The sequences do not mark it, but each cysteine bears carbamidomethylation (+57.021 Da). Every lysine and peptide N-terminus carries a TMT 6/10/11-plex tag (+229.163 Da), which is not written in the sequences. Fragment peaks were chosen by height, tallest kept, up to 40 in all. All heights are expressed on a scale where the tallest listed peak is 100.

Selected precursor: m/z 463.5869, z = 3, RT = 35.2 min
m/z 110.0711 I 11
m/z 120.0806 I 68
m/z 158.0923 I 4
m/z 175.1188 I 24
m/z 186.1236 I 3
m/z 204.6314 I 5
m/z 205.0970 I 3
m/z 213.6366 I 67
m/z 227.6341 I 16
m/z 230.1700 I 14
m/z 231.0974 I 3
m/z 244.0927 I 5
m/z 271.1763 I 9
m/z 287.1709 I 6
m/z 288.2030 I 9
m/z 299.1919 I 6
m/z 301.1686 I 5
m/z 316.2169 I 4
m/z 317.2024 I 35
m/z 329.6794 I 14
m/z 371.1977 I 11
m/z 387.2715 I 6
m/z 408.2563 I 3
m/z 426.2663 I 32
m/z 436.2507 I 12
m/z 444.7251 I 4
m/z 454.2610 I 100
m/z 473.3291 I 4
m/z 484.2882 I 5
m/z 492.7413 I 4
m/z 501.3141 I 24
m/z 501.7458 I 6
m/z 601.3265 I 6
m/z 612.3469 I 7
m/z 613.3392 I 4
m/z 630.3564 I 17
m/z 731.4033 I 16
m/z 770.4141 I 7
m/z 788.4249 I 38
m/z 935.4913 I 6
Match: SHFGTENVLR
Est. probability: 0.99
Modifications: only the fixed ones | Chemical formula: C58[13C]4H98N17[15N]O18 | Theoretical neutral mass: 1387.7411 Da | Explained intensity: 84% | Cleavages seen: 9 of 9 | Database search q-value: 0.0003 | From protein: Extended synaptotagmin-1 (Esyt1, Q3U7R1) | Organism: Mus musculus | Neutral mass: 1387.739 Da | Order not shown by the fragments: none
Fragment ions:
- 454.2610: b2+
- 120.0806: imm(F)
- 788.4249: y7+
- 317.2024: b1+
- 426.2663: a2+
- 501.3141: y4+
- 175.1188: y1+
- 630.3564: y5+
- 227.6341: b2++
- 731.4033: y6+
- 230.1700: tag ion
- 329.6794: b4++
- 436.2507: b2-H2O+
- 371.1977: b5-H2O++
- 110.0711: imm(H)
- 271.1763: y2-NH3+
- 288.2030: y2+
- 770.4141: y7-H2O+
- 612.3469: y5-H2O+
- 387.2715: y3+
- 501.7458: b7++
- 935.4913: y8+
- 601.3265: b3+
- 301.1686: b3++
- 244.0927: int EN
- 484.2882: y4-NH3+
- 158.0923: y1-NH3+
- 492.7413: b7-H2O++
- 444.7251: b6++
- 205.0970: int FG
- 231.0974: int TE

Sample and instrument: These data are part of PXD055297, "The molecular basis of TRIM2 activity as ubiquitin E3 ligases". Species listed for the study: Homo sapiens and Mus musculus. Sample conditions: method: TMT isobaric labelling, high pH reversed-phase fractionation, nanoLC-MS/MS DDA; fraction: fraction 10. enzyme=trypsin. MS2 fragmentation method: HCD.